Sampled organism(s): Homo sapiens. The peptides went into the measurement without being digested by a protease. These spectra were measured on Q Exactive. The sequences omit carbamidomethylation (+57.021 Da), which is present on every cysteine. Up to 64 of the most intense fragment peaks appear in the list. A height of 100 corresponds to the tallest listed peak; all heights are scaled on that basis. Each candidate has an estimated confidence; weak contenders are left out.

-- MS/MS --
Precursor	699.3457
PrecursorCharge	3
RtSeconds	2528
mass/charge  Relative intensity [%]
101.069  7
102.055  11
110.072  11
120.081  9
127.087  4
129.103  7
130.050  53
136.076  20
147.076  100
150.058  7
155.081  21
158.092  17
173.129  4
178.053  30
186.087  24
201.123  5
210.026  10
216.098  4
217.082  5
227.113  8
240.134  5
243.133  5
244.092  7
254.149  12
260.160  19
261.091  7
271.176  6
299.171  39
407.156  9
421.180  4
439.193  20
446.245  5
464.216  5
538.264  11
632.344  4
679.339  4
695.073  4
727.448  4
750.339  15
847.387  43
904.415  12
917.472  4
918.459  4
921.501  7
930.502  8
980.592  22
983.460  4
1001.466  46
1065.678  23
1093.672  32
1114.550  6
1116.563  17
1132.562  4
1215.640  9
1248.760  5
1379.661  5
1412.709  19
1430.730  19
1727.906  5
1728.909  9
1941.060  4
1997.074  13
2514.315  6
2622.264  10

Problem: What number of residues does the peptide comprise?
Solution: Number of residues: 19.

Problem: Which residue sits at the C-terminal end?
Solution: Q, glutamine.

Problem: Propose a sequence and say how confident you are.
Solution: NALFQDKLGEVNTYAGDLQ, 0.99

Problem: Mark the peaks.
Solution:
147.076  y1
130.050  y1-17
299.171  b3
186.087  b2
136.076  Imm-Y
1412.709  b13-18
260.160  y2
1430.730  b13
158.092  a2
1116.563  b10
750.339  y7-17
102.055  Imm-E
407.156  int YAGD
120.081  Imm-F
1215.640  b11
930.502  b8
244.092  int QD
271.176  a3
243.133  y2-17
446.245  b4
216.098  int NT

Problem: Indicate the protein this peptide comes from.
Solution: Apolipoprotein A-IV (APOA4, P06727), residues 59 to 77.